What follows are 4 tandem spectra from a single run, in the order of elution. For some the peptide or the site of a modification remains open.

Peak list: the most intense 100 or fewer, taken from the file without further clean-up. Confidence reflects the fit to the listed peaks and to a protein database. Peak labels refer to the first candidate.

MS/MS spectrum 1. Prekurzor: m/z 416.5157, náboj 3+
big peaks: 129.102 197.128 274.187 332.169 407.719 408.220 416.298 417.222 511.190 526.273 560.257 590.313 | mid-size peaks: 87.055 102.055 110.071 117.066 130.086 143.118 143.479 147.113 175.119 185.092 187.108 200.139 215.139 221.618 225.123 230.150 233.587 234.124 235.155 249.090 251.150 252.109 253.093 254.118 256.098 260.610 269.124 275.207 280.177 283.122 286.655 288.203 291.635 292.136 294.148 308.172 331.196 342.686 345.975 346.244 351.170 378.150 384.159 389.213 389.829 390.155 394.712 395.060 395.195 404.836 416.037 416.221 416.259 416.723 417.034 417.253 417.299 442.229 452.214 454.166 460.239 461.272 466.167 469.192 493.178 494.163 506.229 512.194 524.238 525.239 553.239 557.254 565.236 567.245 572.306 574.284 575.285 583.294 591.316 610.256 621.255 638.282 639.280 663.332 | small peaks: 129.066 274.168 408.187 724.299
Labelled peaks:
147.113,y1 +K
294.148,y2 +M(ox)
395.195,y3 +T
524.238,y4 +E
638.282,y5 +N
511.190,b4
256.098,b4^2
610.256,b5 +V
724.299,b6 +N
129.102,y1-H2O
130.086,y1-NH3
230.150,y2-CH4SO
331.196,y3-CH4SO
460.239,y4-CH4SO
506.229,y4-H2O
574.284,y5-CH4SO
621.255,y5-NH3
378.150,b3-H2O
493.178,b4-H2O
494.163,b4-NH3
117.066,a1
87.055,imm. N
102.055,imm. E
110.071,imm. H
512.194,b4 13C
525.239,y4 13C
575.285,y5-CH4SO 13C
639.280,y5 13C
Rank 1: (cam)-SNHDVNETM(ox)K
Probability: 35%
Other possibilities: SNH(cam)DVNETM(ox)K (30%); SNHD(cam)VNETM(ox)K (5%)
Positional isomers that this scan does not fully resolve.

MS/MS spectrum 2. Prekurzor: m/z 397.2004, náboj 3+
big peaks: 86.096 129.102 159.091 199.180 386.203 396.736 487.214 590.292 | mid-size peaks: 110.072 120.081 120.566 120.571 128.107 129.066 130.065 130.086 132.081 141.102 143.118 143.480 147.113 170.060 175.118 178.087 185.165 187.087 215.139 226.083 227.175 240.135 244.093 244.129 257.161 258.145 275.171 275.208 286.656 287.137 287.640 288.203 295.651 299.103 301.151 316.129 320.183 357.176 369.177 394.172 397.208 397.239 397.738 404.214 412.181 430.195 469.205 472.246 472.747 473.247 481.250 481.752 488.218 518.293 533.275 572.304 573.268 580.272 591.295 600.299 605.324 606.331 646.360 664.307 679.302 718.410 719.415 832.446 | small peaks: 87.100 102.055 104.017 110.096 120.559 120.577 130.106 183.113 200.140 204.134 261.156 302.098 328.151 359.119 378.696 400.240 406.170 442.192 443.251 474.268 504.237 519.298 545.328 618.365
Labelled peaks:
147.113,y1 +K
275.171,y2 +Q
404.214,y3 +E
590.292,y4 +W
295.651,y4^2
301.151,b2 +(cam)-KD
430.195,b3 +E
487.214,b4 +G
600.299,b5 +I
129.102,y1-H2O
130.086,y1-NH3
257.161,y2-H2O
258.145,y2-NH3
386.203,y3-H2O
573.268,y4-NH3
287.137,y4-NH3^2
412.181,b3-H2O
469.205,b4-H2O
572.304,a5
302.098,int. DEG
316.129,int. WE
86.096,imm. L/I
102.055,imm. E
159.091,imm. W
87.100,imm. L/I 13C
130.106,y1-H2O 13C
287.640,y4-NH3^2 13C
488.218,b4 13C
591.295,y4 13C
Rank 1: (cam)-KDEGIWEQK
Probability: 35%
Other possibilities: KD(cam)EGIWEQK (20%); KDE(cam)GIWEQK (10%); K(cam)DEGIWEQK (10%)
Positional isomers that this scan does not fully resolve.

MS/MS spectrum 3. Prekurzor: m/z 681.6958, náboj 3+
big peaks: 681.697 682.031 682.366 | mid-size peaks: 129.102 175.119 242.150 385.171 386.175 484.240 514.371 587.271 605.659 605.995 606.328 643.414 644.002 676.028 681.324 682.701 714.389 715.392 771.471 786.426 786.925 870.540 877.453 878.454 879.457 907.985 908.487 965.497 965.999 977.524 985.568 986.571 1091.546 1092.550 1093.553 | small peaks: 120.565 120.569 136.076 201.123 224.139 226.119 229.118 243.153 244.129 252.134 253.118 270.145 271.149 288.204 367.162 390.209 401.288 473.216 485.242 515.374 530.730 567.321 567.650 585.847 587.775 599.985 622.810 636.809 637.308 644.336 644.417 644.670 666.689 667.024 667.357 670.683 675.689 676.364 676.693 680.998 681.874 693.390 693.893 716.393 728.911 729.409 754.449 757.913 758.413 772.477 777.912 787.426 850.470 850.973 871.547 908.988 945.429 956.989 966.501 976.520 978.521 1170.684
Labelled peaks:
175.119,y1 +R
288.204,y2 +L
401.288,y3 +L
514.371,y4 +L
643.414,y5 +E
771.471,y6 +Q
870.540,y7 +V
985.568,y8 +D
1170.684,y9 +K(cam)
585.847,y9^2
693.390,y11^2 +SQ
728.911,y12^2 +A
786.426,y13^2 +D
850.470,y14^2 +K
907.985,y15^2 +D
605.659,y15^3
965.497,y16^2 +D
644.002,y16^3
229.118,b2 +ID
587.271,b5 +DKD
636.809,b11^2
754.449,y6-NH3
777.912,y13-NH3^2
956.989,y16-NH3^2
201.123,a2
675.689,precursor-H2O^3
681.697,precursor^3
244.129,int. DK
515.374,y4 13C
605.995,y15^3 13C
606.328,y15^3 13C2
637.308,b11^2 13C
644.336,y16^3 13C
644.417,y5 13C
644.670,y16^3 13C2
676.028,precursor-H2O^3 13C
676.364,precursor-H2O^3 13C2
676.693,precursor-H2O^3 13C3
682.031,precursor^3 13C
682.366,precursor^3 13C2
682.701,precursor^3 13C3
693.893,y11^2 13C
729.409,y12^2 13C
772.477,y6 13C
786.925,y13^2 13C
787.426,y13^2 13C2
850.973,y14^2 13C
871.547,y7 13C
908.487,y15^2 13C
908.988,y15^2 13C2
965.999,y16^2 13C
966.501,y16^2 13C2
986.571,y8 13C
Rank 1: IDDKDASQK(cam)DVQELLLR
Probability: 55%

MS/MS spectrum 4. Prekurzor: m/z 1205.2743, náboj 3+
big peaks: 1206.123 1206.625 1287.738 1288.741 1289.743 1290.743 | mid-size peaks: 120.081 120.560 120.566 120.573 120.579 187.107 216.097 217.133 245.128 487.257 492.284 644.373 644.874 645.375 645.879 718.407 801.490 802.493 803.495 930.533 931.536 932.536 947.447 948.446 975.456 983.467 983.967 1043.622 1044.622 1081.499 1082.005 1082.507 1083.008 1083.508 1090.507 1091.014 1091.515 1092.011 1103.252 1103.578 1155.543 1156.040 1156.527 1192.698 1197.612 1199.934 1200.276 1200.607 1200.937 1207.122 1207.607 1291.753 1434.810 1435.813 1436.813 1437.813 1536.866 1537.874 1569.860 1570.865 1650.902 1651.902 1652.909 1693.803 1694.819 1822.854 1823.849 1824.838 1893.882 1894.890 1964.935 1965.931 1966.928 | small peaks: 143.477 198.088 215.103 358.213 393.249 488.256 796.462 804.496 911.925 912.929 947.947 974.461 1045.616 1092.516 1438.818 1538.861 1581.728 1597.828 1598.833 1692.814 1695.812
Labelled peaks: -
Rank 1: not identified

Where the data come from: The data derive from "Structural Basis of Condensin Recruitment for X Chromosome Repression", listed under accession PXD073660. Organism: Caenorhabditis elegans. Recorded for this sample: treatment: BS3 cross-linking; dose: 0.5 mM BS3; extract: in-gel trypsin digest of cross-linked bands. Proteolytic enzyme: trypsin. MS used: Orbitrap Ascend.